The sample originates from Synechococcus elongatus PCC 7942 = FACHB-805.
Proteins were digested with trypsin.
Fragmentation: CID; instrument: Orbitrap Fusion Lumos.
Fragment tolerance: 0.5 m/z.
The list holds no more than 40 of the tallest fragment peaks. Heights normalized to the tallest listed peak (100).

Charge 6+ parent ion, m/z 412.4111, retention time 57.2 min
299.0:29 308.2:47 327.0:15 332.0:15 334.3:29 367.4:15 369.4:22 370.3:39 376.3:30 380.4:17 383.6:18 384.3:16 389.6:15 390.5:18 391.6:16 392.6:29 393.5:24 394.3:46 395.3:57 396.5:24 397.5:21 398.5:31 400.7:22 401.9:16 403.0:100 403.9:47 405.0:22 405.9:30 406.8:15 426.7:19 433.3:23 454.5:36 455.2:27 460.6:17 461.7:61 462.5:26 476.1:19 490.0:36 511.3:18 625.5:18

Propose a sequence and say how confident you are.
(tmt)-TK(tmt)PHANIGTIGHVDHGK(tmt) (98%)

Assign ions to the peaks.
y1 at 376.3; y2 at 433.3; y7^2+ at 490.0; y9^3+ at 398.5; y10^2+ at 625.5

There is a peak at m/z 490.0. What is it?
What appears at m/z 490.0 is y7^2+, namely the last 7 residues (GHVDHGK), charge 2+.

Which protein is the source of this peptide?
Elongation factor Tu (tuf, P33171), residues 9 to 25.